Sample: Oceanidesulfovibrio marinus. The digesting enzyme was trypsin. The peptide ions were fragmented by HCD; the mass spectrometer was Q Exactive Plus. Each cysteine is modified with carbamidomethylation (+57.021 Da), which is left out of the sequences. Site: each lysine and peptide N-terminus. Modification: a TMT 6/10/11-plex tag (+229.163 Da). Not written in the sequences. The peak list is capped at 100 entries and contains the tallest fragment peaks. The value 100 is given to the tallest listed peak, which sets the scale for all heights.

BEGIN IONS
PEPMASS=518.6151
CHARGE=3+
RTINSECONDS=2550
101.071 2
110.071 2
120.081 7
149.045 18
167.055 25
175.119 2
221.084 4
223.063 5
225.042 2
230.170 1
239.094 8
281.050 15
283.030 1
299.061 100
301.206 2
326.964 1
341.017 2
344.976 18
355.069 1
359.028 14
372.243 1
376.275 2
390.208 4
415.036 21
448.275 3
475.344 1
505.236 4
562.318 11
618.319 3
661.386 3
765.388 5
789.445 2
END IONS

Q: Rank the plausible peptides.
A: AFNVQFLDSQR
Reliability: very strong
Also possible: none

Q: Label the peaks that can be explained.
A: 101.071 = immonium Q; 120.081 = immonium F; 175.119 = y1; 230.170 = intact tag; 301.206 = b1; 390.208 = y3; 448.275 = b2; 505.236 = y4; 562.318 = b3; 618.319 = y5; 661.386 = b4; 765.388 = y6; 789.445 = b5

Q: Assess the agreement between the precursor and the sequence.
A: The calculated m/z is 518.6140, so the error is +2.2 ppm.

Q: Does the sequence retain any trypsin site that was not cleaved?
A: None.